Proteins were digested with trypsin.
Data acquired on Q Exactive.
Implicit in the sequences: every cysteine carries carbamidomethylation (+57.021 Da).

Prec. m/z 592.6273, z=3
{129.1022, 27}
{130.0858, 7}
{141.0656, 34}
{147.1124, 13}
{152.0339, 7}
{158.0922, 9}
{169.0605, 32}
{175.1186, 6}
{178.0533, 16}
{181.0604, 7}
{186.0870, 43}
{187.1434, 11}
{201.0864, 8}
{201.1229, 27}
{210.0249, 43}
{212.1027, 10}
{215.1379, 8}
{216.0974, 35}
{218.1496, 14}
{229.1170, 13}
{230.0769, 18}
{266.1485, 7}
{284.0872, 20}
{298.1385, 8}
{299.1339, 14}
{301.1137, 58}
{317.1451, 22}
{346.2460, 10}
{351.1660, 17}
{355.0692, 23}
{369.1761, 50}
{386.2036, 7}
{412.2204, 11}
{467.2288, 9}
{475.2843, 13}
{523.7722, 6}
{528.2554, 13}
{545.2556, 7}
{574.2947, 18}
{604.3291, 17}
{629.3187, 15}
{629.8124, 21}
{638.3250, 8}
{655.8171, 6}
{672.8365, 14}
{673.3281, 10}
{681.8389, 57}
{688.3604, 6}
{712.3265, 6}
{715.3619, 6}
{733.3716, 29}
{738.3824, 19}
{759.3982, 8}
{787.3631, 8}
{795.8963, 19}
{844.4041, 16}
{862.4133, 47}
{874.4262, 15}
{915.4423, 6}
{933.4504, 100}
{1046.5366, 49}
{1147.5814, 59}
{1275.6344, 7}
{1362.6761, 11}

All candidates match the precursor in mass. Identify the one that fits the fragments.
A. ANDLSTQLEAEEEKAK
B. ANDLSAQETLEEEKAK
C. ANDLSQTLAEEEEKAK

Option C, ANDLSQTLAEEEEKAK. b and y ions matched: 18 for A, 14 for B and 21 for C.

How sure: almost certain, 99%
What each peak is: 129.1022 [y1-18] | 130.0858 [y1-17] | 147.1124 [y1] | 158.0922 [a2] | 169.0605 [b2-17] | 186.0870 [b2] | 187.1434 [internal-TL-28] | 201.0864 [internal-AE] | 201.1229 [y2-17] | 215.1379 [internal-TL] | 216.0974 [internal-SQ] | 218.1496 [y2] | 229.1170 [internal-DL] | 230.0769 [internal-ND] | 284.0872 [b3-17] | 299.1339 [internal-SQT-18] | 301.1137 [b3] | 317.1451 [internal-SQT] | 346.2460 [y3] | 467.2288 [y8(2+)] | 475.2843 [y4] | 523.7722 [y9(2+)] | 574.2947 [y10(2+)] | 604.3291 [y5] | 629.3187 [y11-18(2+)] | 629.8124 [y11-17(2+)] | 638.3250 [y11(2+)] | 672.8365 [y12-18(2+)] | 673.3281 [y12-17(2+)] | 681.8389 [y12(2+)] | 712.3265 [b7-18] | 715.3619 [y6-18] | 733.3716 [y6] | 738.3824 [y13(2+)] | 795.8963 [y14(2+)] | 844.4041 [y7-18] | 862.4133 [y7] | 915.4423 [y8-18] | 933.4504 [y8] | 1046.5366 [y9] | 1147.5814 [y10] | 1275.6344 [y11] | 1362.6761 [y12]